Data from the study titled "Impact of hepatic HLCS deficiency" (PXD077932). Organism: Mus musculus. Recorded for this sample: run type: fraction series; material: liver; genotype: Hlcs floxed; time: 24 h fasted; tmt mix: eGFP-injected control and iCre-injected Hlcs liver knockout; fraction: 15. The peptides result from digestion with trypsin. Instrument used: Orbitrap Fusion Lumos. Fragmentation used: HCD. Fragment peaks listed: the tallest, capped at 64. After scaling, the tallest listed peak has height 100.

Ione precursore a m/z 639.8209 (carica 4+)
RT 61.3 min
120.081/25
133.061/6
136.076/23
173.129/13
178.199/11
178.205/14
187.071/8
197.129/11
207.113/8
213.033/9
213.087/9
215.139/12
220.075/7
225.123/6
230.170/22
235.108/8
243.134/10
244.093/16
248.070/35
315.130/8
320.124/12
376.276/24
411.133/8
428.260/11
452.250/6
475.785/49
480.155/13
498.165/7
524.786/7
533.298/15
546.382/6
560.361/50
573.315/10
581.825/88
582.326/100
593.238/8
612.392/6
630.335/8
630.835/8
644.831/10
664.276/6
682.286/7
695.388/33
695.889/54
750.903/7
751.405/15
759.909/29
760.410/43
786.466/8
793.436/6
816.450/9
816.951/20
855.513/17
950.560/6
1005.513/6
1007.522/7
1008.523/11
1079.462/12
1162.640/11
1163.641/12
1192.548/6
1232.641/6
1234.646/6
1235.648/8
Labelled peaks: y1 (376.276), y3 (560.361), y6 (950.560), y6^2 (475.785), y7^2 (533.298), y8 (1162.640), y8^2 (581.825), y10^2 (695.388), y11^2 (759.909), y12^2 (816.450), b2 (248.070), b3 (411.133), b4 (498.165), b6 (682.286), y5-17 (786.466), y7-17^2 (524.786), y8-17^2 (573.315), y9-17^2 (630.335), y11-18^2 (750.903), b4-18 (480.155), b5-18 (593.238), b6-18 (664.276), a2 (220.075), internal-AD (187.071), internal-FS-28 (207.113), internal-PD (213.087), internal-LE-28 (215.139), internal-LE-18 (225.123), internal-FS (235.108), internal-LE (243.134), internal-DQ (244.093), internal-ADQ (315.130), immonium F (120.081), immonium Y (136.076), cleaved tag (230.170), y8^2 isotope (582.326), y9-17^2 isotope (630.835), y10^2 isotope (695.889), y11^2 isotope (760.410), y8 isotope (1163.641)
Proposed peptides:
  SC(+57.02)YSLADQLELNPDFSRPSK(+229.16): 0.99
Error: +0.6 ppm | Share of listed intensity explained: 78% | Bond coverage: 12 of 19 | Protein: Glycogen debranching enzyme (Agl, F8VPN4) | Taxon: Mus musculus | Neutral mass: 2555.254 Da | Order not fixed by the main ion series: S1-C2, L5-A6, D7-Q8, L11-N12, F15-R17, P18-S19